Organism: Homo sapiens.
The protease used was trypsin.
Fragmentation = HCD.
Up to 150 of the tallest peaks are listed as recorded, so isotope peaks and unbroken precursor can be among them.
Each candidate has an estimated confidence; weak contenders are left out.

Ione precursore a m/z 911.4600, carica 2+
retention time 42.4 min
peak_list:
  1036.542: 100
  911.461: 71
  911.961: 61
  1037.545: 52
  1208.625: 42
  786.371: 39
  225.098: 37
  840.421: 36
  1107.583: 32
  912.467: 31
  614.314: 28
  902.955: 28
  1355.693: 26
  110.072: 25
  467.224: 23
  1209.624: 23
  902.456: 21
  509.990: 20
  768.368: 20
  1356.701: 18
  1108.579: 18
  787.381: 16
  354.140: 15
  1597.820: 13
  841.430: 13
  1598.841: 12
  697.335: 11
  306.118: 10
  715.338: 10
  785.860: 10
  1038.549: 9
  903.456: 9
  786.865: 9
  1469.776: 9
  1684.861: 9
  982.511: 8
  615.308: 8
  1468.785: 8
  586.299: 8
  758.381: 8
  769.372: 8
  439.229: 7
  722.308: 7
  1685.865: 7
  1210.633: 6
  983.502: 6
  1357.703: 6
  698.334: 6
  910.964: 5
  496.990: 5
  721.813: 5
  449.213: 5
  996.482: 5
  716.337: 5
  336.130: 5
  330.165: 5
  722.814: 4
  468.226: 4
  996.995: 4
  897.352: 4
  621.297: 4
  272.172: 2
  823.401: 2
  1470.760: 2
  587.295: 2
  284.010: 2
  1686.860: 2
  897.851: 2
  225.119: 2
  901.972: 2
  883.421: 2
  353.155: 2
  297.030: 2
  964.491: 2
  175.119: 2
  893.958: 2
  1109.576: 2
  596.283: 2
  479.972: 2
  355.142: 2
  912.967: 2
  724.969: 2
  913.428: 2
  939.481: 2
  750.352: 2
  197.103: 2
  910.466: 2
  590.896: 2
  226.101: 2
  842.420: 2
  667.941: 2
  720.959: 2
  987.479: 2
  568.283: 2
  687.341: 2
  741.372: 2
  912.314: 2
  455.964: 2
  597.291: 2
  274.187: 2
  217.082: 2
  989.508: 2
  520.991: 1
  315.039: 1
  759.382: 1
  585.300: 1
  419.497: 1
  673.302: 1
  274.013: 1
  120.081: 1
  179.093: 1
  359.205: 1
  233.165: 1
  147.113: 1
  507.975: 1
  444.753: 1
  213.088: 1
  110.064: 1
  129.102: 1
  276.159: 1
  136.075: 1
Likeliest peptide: HSQ(deam)LFTAPVPEGPTSPR (secure)
Mods: deamidation on Q3; Theoretical neutral mass: 1820.9057 Da; Error: -0.1 ppm; Intensity explained: 82%; Bonds covered: 13 of 16; Neutral mass: 1820.905 Da
Fragment annotation: y1 +R = 175.119 | y2 +P = 272.172 | y3 +S = 359.205 | y6 +GPT = 614.314 | y8 +PE = 840.421 | y9 +V = 939.481 | y10 +P = 1036.542 | y11 +A = 1107.583 | y12 +T = 1208.625 | y13 +F = 1355.693 | y14 +L = 1468.785 | y15 +Q(deam) = 1597.820 | y16 +S = 1684.861 | b2 +HS = 225.098 | b3 +Q(deam) = 354.140 | b4 +L = 467.224 | b6 +FT = 715.338 | b7 +A = 786.371 | b8 +P = 883.421 | b9 +V = 982.511 | y8-NH3 = 823.401 | b3-H2O = 336.130 | b4-H2O = 449.213 | b5-H2O = 596.283 | b6-H2O = 697.335 | b7-H2O = 768.368 | b9-H2O = 964.491 | a2 = 197.103 | a4 = 439.229 | a6 = 687.341 | a7 = 758.381 | precursor-H2O(2+) = 902.456 | precursor-NH3(2+) = 902.955 | precursor(2+) = 911.461 | internal SQ(deam) = 217.082 | internal SQ(deam)L = 330.165 | imm. H = 110.072 | imm. F = 120.081 | b2+i = 226.101 | b3+i = 355.142 | b4+i = 468.226 | b5-H2O+i = 597.291 | b6-H2O+i = 698.334 | b6+i = 716.337 | a7+i = 759.382 | b7-H2O+i = 769.372 | y8+i = 841.430 | precursor-NH3(2+)+i = 903.456 | precursor(2+)+i = 911.961 | precursor(2+)+2i = 912.467 | precursor(2+)+3i = 912.967 | y10+i = 1037.545 | y10+2i = 1038.549 | y11+i = 1108.579 | y11+2i = 1109.576 | y12+i = 1209.624 | y12+2i = 1210.633 | y13+i = 1356.701 | y13+2i = 1357.703 | y14+i = 1469.776 | y16+i = 1685.865 | y16+2i = 1686.860